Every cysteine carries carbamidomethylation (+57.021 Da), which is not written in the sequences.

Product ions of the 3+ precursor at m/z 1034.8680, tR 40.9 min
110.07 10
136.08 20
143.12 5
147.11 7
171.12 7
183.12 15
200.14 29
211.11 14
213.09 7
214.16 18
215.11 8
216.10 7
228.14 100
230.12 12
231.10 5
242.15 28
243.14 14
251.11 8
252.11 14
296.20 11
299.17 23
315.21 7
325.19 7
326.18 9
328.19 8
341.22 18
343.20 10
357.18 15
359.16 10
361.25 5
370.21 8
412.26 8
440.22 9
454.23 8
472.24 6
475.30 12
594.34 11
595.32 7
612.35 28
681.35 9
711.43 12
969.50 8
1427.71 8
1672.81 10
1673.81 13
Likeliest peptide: INLETAGIQLVDYGSTGSSNLEEVHNTLK (confidence 90%)
Calculated monoisotopic mass: 3101.5517 Da | Precursor error: +9.8 ppm | Cleavages seen: 10 of 28 | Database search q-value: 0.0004 | Source protein: Formiminoglutamase (CLF_106198, G7YES7) | Measured neutral mass: 3101.582 Da | Residues the ladder does not order: I1-N2, E4-Y13, G14-T16, G17-L21, T27-L28
Fragment assignments: 110.07 -> immonium H, 136.08 -> immonium Y, 143.12 -> int. GI-CO, 147.11 -> y1, 171.12 -> int. GI, 200.14 -> a2, 211.11 -> b2-NH3, 214.16 -> int. IQ-CO, 215.11 -> int. VD, 216.10 -> int. NT, 228.14 -> b2, 230.12 -> int. TAG, 231.10 -> int. ET, 242.15 -> int. IQ, 243.14 -> int. LE, 252.11 -> int. HN, 299.17 -> int. GIQ, 328.19 -> int. LVD, 341.22 -> b3, 343.20 -> int. TAGI, 357.18 -> int. NLE, 359.16 -> int. ETAG, 361.25 -> y3, 370.21 -> int. AGIQ, 412.26 -> int. GIQL, 475.30 -> y4, 594.34 -> y5-H2O, 595.32 -> y5-NH3, 612.35 -> y5, 681.35 -> b7-H2O, 711.43 -> y6, 969.50 -> y8, 1427.71 -> y13, 1672.81 -> y16, 1673.81 -> y16 isotope

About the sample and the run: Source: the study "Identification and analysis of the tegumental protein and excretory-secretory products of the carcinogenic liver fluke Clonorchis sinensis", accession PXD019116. The study covers Rattus norvegicus and Clonorchis sinensis. Sample details: time: adult stage. Protease: trypsin. The experiment used LTQ Orbitrap Elite as its mass spectrometer.